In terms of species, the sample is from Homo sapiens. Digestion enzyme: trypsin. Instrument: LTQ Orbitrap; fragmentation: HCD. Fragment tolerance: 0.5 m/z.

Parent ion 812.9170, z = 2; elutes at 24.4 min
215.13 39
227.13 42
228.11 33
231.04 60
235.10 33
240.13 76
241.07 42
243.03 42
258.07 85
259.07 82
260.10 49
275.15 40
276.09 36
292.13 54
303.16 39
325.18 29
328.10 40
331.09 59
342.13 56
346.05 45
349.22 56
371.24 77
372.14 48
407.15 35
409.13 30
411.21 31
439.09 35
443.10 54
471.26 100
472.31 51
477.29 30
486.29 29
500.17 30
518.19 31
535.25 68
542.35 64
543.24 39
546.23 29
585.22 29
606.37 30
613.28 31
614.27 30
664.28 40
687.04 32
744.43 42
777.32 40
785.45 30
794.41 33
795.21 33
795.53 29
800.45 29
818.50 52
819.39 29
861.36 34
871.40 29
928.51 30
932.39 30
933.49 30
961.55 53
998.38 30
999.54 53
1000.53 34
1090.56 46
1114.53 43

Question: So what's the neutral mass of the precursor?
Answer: 1623.819 Da = 2 × (m/z − 1.00728).

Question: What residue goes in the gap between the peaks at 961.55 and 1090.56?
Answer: The gap equals 129.01 and corresponds to glutamate (E), which has a residue mass of 129.04.

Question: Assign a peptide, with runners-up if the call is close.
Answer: GKYKEELIEKMQE
Confidence in the match: 99%

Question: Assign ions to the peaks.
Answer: 535.25 is y4; 349.22 is b3; 961.55 is b8; 1090.56 is b9; 664.28 is y5; 777.32 is y6; 407.15 is y3; 477.29 is b4; 933.49 is a8; 606.37 is b5

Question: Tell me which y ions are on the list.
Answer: y3, y4, y5 and y6.

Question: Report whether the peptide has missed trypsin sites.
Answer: The enzyme failed to cut after K2, K4 and K10, giving a count of 3.

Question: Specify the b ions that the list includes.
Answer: b3, b4, b5, b8 and b9.

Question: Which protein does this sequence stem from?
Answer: Ribosomal protein uL24-like (RPL26L1, Q9UNX3), residues 133 to 145.